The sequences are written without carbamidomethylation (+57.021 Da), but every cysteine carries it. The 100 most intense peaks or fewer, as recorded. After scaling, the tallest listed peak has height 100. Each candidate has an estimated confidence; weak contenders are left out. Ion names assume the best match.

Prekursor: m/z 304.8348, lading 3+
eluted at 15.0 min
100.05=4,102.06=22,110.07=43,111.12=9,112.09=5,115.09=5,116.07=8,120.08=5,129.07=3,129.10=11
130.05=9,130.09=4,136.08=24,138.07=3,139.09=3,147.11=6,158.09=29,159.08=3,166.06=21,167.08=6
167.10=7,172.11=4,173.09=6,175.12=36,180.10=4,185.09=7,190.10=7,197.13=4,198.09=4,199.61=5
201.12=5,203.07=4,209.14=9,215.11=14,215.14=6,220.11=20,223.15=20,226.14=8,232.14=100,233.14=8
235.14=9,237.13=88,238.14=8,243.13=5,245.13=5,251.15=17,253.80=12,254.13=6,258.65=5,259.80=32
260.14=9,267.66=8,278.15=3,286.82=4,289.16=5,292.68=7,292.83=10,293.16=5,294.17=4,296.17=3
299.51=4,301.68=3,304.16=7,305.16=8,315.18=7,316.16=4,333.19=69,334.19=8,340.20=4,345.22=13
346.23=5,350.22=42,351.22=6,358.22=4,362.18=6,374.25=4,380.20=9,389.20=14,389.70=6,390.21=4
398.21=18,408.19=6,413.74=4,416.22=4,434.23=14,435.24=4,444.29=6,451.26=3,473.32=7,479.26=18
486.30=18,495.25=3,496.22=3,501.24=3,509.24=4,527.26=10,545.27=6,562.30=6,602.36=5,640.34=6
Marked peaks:
y1 +R 175.12
y2 +G 232.14
y3 +T 333.19
y3²⁺ 167.10
y4 +T 434.23
b2 +VH 237.13
b3 +I 350.22
b4 +E 479.26
y1-NH3 158.09
y2-NH3 215.11
y3-H2O 315.18
y3-NH3 316.16
y4-H2O 416.22
y5-H2O 545.27
y7-H2O²⁺ 398.21
b5-H2O 562.30
a2 209.14
a4 451.26
int. TG 159.08
int. IE-CO 215.14
int. HI-CO 223.15
int. IE 243.13
int. HI 251.15
int. HIE-H2O 362.18
int. HIE 380.20
E immonium 102.06
H immonium 110.07
R-NH3 immonium 112.09
y2 iso1 233.14
b2 iso1 238.14
y3 iso1 334.19
b3 iso1 351.22
y4 iso1 435.24
Proposed sequence: VHIETTGR 0.99
Formula: C38H65N13O13
Calculated mass: 911.4825 Da
Precursor mass error: +0.1 ppm
Bond coverage: 6 of 7
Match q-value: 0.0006
Observed mass: 911.483 Da

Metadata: The biological material was derived from Marchantia polymorpha. The sample: run type: fraction series; material: thallus with rhizoids; pooled conditions: Tak-1, Tak-2, Mpfer-1, Mpmri-1; extract: strong cation exchange fractionation; fraction: SCX fraction 8. Protein cleavage by trypsin. The peptide ions were fragmented by HCD; the mass spectrometer was Q Exactive Plus.